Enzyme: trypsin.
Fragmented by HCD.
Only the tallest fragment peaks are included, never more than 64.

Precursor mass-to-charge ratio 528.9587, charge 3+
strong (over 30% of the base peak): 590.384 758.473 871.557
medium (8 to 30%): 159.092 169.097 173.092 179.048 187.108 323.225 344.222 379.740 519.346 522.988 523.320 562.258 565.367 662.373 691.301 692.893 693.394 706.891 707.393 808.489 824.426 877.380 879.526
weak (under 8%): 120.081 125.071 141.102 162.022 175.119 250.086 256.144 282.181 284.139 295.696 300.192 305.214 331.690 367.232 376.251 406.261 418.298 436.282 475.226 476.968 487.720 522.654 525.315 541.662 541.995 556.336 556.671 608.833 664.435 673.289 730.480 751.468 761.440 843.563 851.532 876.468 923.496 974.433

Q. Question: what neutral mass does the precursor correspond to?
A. Applying (m/z − 1.00728) × 3 yields 1583.854 Da.

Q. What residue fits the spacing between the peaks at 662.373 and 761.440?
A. Subtraction gives 99.067, which matches the residue mass of valine (V) (99.068).

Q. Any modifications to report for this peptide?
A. Yes; a TMTpro tag on the N-terminus.

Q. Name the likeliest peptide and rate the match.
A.
* (tmtpro)-AFWDVHRPVPG - 99%

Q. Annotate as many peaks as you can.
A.
- y(2), 173.092
- b(4), 824.426
- W immonium, 159.092
- b(9) 2+ isotope, 707.393
- b(2), 523.320
- b(9) 2+, 706.891
- y(6), 662.373
- b(1), 376.251
- y(8), 876.468
- y(6) 2+, 331.690
- F immonium, 120.081
- y(7), 761.440
- y(5), 525.315
- tag ion, 305.214
- b(5), 923.496
- b(7) 2+, 608.833

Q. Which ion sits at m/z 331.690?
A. m/z 331.690, ion y(6) 2+, the last 6 residues (HRPVPG), charge 2+.